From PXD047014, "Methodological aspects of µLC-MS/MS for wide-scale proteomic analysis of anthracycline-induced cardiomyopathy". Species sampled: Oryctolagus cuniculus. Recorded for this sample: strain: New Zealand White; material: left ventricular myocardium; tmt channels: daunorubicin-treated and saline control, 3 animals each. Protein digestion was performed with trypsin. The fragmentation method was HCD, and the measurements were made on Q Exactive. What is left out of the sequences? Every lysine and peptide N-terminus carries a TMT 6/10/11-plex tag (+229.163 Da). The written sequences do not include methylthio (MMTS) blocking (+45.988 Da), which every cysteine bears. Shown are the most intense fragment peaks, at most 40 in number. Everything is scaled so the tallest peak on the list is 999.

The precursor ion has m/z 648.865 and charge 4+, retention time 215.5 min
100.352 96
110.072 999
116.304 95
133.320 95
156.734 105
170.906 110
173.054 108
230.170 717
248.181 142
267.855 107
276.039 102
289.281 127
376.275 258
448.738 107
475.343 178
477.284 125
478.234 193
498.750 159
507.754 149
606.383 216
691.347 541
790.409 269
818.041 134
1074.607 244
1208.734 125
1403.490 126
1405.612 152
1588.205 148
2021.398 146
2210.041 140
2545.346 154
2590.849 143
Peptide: VCVNVHSFKPEELMVK (prob. 99%)
Modified residues: only the fixed ones | Bond coverage: 8 of 15 | Source protein: Heat shock protein beta-8 (HSPB8, G1SLY5) | Position in protein: 98-113 | Protein's organism: Oryctolagus cuniculus | Measured neutral mass: 2591.431 Da | Order not fixed by the main ion series: V1-C2, V3-N4, H6-S7, F8-K9, P10-L13
Assigned peaks:
110.07 → immonium H
230.17 → whole tag
376.28 → y1
475.34 → y2
478.23 → b2
498.75 → b7-H2O++
507.75 → b7++
606.38 → y3
691.35 → b4
790.41 → b5
1074.61 → y7